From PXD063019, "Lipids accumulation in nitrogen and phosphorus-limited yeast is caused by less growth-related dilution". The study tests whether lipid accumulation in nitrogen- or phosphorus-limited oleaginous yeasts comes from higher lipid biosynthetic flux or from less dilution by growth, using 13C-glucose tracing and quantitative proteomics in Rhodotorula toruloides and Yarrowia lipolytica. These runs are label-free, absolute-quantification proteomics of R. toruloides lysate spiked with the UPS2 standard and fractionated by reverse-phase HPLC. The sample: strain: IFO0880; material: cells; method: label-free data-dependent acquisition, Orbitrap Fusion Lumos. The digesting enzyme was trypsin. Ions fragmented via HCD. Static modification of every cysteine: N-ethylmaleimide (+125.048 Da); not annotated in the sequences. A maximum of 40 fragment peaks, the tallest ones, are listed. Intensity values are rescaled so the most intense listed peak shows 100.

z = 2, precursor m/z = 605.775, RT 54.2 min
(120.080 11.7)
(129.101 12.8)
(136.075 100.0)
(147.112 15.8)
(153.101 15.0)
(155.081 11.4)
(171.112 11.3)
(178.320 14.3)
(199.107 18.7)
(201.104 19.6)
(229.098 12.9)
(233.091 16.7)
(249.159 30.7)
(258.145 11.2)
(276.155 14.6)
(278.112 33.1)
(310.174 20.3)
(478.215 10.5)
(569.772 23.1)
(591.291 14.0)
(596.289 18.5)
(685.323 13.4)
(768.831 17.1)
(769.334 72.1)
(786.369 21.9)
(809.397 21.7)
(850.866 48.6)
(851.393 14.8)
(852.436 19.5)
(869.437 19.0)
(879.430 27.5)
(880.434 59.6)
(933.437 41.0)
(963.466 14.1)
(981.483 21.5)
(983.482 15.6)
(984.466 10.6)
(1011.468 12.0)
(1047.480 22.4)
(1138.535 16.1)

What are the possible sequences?
YNFTM(+15.99)LDYK
Assignment confidence: 99%

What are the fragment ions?
- y1, 147.112
- y2, 310.174
- y5, 685.323
- y6, 786.369
- y7, 933.437
- y8, 1047.480
- b2, 278.112
- y1-H2O, 129.101
- y7-CH4SO, 869.437
- y8-CH4SO, 983.482
- F immonium, 120.080
- Y immonium, 136.075

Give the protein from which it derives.
RHTO0S09e07470g1_1 (RHTO0S_09e07470g, A0A061B4D8, Rhodotorula toruloides), residues 375 to 383 (not unique: other genes encoding it, 3).

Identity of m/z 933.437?
You are looking at y7 at m/z 933.437, which corresponds to the last 7 residues (FTMLDYK), charge 1+.

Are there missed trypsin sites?
Zero missed sites.